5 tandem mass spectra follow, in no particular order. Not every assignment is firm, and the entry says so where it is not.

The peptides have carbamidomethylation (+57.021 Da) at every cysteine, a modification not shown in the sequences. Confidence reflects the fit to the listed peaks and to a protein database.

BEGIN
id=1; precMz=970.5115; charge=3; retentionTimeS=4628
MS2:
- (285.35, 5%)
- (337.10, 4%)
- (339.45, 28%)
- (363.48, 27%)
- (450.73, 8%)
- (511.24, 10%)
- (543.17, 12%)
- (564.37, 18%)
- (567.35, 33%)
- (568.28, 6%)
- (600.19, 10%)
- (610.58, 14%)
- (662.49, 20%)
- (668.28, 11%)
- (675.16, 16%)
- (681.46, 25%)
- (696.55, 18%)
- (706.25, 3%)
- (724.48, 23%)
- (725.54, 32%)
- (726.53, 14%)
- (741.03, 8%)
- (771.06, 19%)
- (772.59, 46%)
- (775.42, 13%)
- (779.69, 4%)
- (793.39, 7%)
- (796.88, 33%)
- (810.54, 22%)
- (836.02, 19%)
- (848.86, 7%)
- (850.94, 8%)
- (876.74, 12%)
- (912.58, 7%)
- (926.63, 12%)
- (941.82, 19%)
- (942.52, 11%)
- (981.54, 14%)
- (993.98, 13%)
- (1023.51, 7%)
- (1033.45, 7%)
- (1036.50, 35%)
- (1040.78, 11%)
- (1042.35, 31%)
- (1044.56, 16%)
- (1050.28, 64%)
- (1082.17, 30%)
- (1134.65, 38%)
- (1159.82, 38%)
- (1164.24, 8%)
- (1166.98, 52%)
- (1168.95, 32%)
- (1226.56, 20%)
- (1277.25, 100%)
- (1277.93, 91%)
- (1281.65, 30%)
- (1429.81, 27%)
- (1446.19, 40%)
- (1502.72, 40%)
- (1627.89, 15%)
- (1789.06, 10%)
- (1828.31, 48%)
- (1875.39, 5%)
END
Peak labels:
725.54,y6
363.48,y6^2+
941.82,y8
1040.78,y9
1168.95,y10
1281.65,y11
993.98,y17^2+
1050.28,y18^2+
810.54,b7
1036.50,b9
1627.89,b14
912.58,b24^3+
285.35,y2-18
1023.51,y9-17
793.39,b7-17
1134.65,b10-17
726.53,y6 iso1
Interpretation: DLKPENLLIDQQGYIQVTDFGFAKR picked at isotope +1
Confidence in the match: 25%
Competing matches: DLKPENLLIDQQ[Deamidated]GYIQVTDFGFAKR [20%]; DLKPENLLIDQQGYIQ[Deamidated]VTDFGFAKR [20%]; DLKPENLLIDQ[Deamidated]QGYIQVTDFGFAKR [15%]; something else [20%]
Neutral mass: 2908.513 Da (M+1 peak)

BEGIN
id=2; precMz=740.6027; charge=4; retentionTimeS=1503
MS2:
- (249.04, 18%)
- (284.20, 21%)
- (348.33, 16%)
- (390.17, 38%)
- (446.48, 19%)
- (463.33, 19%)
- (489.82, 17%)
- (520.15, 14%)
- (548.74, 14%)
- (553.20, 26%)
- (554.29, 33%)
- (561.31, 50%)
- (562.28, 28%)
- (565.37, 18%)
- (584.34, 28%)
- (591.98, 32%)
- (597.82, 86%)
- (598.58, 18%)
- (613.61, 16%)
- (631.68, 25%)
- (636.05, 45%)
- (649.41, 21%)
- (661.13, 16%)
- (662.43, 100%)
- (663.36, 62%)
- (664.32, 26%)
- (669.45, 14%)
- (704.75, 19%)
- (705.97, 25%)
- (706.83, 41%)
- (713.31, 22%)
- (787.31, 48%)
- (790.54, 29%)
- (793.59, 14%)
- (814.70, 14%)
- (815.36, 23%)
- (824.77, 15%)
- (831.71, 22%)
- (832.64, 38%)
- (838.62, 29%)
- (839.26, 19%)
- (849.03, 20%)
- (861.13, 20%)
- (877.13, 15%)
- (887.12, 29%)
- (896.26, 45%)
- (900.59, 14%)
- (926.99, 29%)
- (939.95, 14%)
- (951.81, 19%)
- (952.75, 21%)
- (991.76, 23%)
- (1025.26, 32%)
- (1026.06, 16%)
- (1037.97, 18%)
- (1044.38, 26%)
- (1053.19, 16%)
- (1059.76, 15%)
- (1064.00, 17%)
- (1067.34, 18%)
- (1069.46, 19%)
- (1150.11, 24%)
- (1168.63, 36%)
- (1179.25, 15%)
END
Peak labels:
390.17,y4
561.31,y6
662.43,y7
790.54,y8
446.48,y9^2+
704.75,y14^2+
896.26,y18^2+
584.34,b5
713.31,b6
1168.63,b10
926.99,b17^2+
991.76,b18^2+
348.33,b3 or b6-18^2+
554.29,y11^2+ or y17-18^3+
Interpretation: TM[Oxidation]VVHEKPDDLGRGGN[Deamidated]EESTKTGNAGSR
Confidence in the match: 65%
Competing matches: TM[Oxidation]VVHEKPDDLGRGGNEESTKTGNAGSR picked at isotope +1 [15%]; something else [20%]
Deamidation and a 13C precursor both add about 1 Da.
From protein: Superoxide dismutase [Cu-Zn] (SOD1, P04178)
Neutral mass: 2958.382 Da

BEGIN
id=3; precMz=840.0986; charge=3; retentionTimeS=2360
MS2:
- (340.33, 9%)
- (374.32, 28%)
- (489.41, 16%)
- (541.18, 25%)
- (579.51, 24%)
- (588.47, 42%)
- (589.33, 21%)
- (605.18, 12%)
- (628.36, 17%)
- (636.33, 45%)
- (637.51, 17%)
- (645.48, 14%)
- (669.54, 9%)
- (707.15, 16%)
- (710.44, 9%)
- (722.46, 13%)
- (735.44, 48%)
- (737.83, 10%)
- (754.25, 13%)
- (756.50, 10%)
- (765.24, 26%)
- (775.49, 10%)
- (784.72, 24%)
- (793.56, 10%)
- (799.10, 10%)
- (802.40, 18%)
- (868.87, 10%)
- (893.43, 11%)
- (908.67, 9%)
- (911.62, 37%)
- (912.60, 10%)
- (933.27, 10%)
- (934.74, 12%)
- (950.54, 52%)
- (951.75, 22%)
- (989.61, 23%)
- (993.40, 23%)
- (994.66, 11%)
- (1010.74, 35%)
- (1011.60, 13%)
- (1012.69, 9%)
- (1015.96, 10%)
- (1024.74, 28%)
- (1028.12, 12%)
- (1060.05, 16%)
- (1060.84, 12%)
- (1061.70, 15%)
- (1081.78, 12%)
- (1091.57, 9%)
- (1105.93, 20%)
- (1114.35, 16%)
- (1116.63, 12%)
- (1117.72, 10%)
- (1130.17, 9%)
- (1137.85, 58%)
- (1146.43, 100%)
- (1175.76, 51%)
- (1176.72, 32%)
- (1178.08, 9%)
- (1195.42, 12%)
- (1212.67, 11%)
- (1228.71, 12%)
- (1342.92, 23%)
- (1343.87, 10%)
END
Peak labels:
374.32,y3
489.41,y4
636.33,y5
735.44,y6
950.54,y8
1175.76,y10
588.47,y10^2+
645.48,y11^2+
1024.74,y18^2+
1060.05,y19^2+
1146.43,y21^2+
802.40,y22^3+
669.54,b7
911.62,b9
1010.74,b10
1081.78,b11
1228.71,b12
1342.92,b13
784.72,b15^2+
1061.70,y9-17
541.18,b6 or b11^2+
637.51,y5 iso1
912.60,b9 iso1
1011.60,b10 iso1
1176.72,y10 iso1
1343.87,b13 iso1
Interpretation: LIGDAAKNQVAM[Oxidation]NPQNTVFDAKR picked at isotope +1
Confidence in the match: 80%
Competing matches: something else [20%]
Neutral mass: 2517.274 Da (M+1 peak)

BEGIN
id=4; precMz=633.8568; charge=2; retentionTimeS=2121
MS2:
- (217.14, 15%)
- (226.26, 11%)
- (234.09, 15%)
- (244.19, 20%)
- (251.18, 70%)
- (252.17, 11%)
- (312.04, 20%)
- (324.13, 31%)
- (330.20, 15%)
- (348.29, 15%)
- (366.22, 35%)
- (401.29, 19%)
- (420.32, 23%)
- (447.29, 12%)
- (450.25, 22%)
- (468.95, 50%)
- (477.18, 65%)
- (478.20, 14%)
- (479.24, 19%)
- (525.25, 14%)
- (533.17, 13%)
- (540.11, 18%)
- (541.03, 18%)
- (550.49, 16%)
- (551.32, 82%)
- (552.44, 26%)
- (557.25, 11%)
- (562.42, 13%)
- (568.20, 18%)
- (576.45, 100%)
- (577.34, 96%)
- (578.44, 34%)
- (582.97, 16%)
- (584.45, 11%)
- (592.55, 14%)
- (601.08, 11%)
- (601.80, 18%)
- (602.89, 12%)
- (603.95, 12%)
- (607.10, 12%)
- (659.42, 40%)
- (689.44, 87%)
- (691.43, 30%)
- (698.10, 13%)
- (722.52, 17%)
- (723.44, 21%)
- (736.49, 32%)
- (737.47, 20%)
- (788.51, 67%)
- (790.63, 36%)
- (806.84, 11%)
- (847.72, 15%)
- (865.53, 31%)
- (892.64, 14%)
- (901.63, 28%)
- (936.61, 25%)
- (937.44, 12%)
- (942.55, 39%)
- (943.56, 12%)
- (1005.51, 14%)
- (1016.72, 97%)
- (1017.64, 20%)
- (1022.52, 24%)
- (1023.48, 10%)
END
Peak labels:
420.32,y4
477.18,y5
576.45,y6
689.44,y7
788.51,y8
901.63,y9
1016.72,y10
251.18,b2
366.22,b3
479.24,b4
691.43,b6
790.63,b7
348.29,b3-18
550.49,a5
478.20,y5 iso1
1017.64,y10 iso1
Interpretation: IHDLVLVGGSTR
Confidence in the match: 45%
Competing matches: IHDIVLVGGSTR [45%]
Mass alone cannot separate the I and L versions.
Neutral mass: 1265.699 Da

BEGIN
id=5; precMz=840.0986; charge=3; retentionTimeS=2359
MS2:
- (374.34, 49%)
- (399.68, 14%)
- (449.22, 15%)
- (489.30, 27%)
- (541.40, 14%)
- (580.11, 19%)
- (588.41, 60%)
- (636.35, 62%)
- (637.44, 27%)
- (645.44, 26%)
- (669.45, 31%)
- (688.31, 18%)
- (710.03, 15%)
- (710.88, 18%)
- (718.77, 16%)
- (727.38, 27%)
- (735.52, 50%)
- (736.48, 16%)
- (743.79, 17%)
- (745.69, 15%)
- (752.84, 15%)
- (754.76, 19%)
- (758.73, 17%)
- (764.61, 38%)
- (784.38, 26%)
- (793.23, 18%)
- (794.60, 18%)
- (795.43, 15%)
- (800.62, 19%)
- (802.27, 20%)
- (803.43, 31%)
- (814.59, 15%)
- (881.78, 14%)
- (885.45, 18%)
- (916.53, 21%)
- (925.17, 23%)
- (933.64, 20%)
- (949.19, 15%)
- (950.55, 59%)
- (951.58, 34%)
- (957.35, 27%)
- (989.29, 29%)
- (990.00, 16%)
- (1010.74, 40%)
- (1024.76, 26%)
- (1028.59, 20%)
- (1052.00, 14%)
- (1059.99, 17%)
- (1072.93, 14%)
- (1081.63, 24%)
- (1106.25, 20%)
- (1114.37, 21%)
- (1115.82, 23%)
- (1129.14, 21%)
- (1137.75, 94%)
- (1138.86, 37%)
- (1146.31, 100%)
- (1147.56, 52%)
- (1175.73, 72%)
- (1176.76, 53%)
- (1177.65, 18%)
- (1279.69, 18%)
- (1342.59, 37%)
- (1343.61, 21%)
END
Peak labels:
374.34,y3
489.30,y4
636.35,y5
735.52,y6
950.55,y8
1175.73,y10
588.41,y10^2+
645.44,y11^2+
718.77,y12^2+
754.76,y13^2+
925.17,y16^2+
989.29,y17^2+
1024.76,y18^2+
1059.99,y19^2+
1146.31,y21^2+
764.61,y21^3+
802.27,y22^3+
669.45,b7
1010.74,b10
1081.63,b11
1342.59,b13
784.38,b15^2+
1072.93,b20^2+
541.40,b6 or b11^2+
745.69,y20^3+ or y13-18^2+
637.44,y5 iso1
736.48,y6 iso1
951.58,y8 iso1
1176.76,y10 iso1
1343.61,b13 iso1
Interpretation: LIGDAAKNQVAM[Oxidation]NPQNTVFDAKR picked at isotope +1
Confidence in the match: 85%
Competing matches: something else [15%]
Modified residues: oxidation on M12
Elemental formula: C107H177N33O35S
Monoisotopic mass: 2516.2806 Da
From protein: Heat shock 70 kDa protein 1-like (HSPA1L, A5A8V7)
Neutral mass: 2517.274 Da (M+1 peak)
Order not fixed by the main ion series: G3-D4, N8-V10, P14-Q15, N16-T17, A21-R23

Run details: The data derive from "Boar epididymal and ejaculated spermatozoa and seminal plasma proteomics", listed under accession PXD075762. Source species: Sus scrofa domesticus. The study characterises the proteomes of boar epididymal spermatozoa, ejaculated spermatozoa and seminal plasma to identify seminal plasma proteins bound to ejaculated sperm. Pooled samples from several boars were separated by SDS-PAGE into 20 gel bands each, and each band was analysed by nanoLC-MS/MS, in technical triplicate for the sperm samples. SDS protein extraction, SDS-PAGE (4-20%) cut into 20 bands, in-gel digestion, C18 zip-tip cleanup; nanoLC (PepMap C18 50 cm, 90 min gradient) on LTQ Orbitrap Velos, positive DDA top-20 CID. The sample was digested using trypsin. Instrument: LTQ Orbitrap Velos; fragmentation: CID. Fragment tolerance: 0.5 m/z.